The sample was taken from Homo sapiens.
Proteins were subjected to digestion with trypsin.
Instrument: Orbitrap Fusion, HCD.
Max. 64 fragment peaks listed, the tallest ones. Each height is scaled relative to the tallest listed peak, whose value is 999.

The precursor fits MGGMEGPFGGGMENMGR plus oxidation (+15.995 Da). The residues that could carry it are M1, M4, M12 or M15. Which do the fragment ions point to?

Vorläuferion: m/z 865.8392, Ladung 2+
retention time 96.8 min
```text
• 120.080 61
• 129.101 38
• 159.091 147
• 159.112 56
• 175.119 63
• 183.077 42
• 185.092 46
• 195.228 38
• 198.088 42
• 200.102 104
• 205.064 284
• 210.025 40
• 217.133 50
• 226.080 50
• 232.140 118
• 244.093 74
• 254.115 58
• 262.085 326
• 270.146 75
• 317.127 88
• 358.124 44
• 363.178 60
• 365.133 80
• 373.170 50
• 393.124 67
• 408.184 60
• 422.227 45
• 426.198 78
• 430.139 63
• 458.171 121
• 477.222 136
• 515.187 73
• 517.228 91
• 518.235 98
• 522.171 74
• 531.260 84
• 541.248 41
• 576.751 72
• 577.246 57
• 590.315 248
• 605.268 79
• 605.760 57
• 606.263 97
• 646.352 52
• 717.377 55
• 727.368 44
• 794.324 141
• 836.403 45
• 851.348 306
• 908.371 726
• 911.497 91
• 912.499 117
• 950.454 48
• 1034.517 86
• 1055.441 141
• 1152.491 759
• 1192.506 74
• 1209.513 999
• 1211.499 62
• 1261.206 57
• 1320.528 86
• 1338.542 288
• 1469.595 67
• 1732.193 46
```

M1 bears the modification, and the peptide is M[+15.9949]GGMEGPFGGGMENMGR. Putting the modification on M1 matches b2 at 205.064, b3 at 262.085 and y14 at 1469.595; putting it on M4 does not. Placement on M1 fits y9 at 908.371, y11 at 1152.491 and y12 at 1209.513; placement on M12 does not. A fit to y9 at 908.371, y11 at 1152.491 and y12 at 1209.513 is obtained with M1 and not with M15.

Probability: 0.99
Peak identities:
  1209.513 y12
  1152.491 y11
  908.371 y9
  262.085 b3
  851.348 y8
  1338.542 y13
  205.064 b2
  794.324 y7
  1055.441 y10
  477.222 y4
  458.171 b5-CH4SO
  232.140 y2
  606.263 y5
  1320.528 y13-H2O
  365.133 a4
  605.268 y12^2
  522.171 b5
  244.093 EN internal
  515.187 b6-CH4SO
  576.751 y11^2
  1469.595 y14
  393.124 b4
  175.119 y1
  120.080 Imm-F
  363.178 y3
  226.080 EN-H2O internal
  198.088 b3-CH4SO